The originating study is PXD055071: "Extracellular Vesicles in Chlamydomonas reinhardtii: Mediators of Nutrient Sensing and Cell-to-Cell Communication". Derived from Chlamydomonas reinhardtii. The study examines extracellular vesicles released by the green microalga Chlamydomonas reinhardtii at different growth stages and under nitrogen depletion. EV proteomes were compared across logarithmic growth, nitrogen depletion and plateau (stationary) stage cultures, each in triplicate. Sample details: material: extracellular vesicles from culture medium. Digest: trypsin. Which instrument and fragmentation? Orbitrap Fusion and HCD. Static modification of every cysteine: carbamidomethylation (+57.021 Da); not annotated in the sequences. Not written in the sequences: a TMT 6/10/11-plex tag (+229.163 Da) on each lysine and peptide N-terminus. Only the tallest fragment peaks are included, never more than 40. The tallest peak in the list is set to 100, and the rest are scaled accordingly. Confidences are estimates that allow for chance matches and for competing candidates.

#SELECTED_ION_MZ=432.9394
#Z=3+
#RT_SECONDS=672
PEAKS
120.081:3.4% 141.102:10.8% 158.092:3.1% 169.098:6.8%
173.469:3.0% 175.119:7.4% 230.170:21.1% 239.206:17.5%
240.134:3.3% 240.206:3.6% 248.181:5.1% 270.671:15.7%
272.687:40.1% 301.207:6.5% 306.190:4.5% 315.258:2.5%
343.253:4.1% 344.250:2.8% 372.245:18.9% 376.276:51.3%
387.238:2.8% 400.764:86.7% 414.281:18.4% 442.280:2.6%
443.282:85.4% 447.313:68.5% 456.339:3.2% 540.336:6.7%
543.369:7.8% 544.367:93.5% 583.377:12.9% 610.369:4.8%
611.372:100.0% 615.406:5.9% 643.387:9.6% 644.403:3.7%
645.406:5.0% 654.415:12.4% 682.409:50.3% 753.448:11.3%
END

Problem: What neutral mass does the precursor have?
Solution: Neutral mass: 1295.796 Da; formula: (m/z − 1.00728) × 3.

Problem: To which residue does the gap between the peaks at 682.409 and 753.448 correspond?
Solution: They sit 71.039 apart, and that matches alanine (A) (residue mass 71.037).

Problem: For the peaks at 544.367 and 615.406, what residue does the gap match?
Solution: The gap equals 71.039 and corresponds to alanine (A), which has a residue mass of 71.037.

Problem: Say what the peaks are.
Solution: b5 (611.37), y3 (544.37), b3 (443.28), y2 (447.31), y1 (376.28), b6 (682.41), y3++ (272.69), intact tag (230.17), b2 (372.25), a5 (583.38), a6 (654.42), b7 (753.45), int. AP-CO (141.10), int. AP (169.10), b4 (540.34), b1 (301.21), y4 (615.41), int. AAP (240.13), a2 (344.25)

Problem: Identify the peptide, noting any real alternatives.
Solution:
1) AAAPAAAPAK [99%]

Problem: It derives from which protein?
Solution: Rubisco LSMT substrate-binding domain-containing protein (CHLRE_09g388500v5, A0A2K3DDP1), residues 373 to 382; it is shared, with other genes numbering 3.

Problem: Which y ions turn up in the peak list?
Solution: y1, y2, y3 and y4.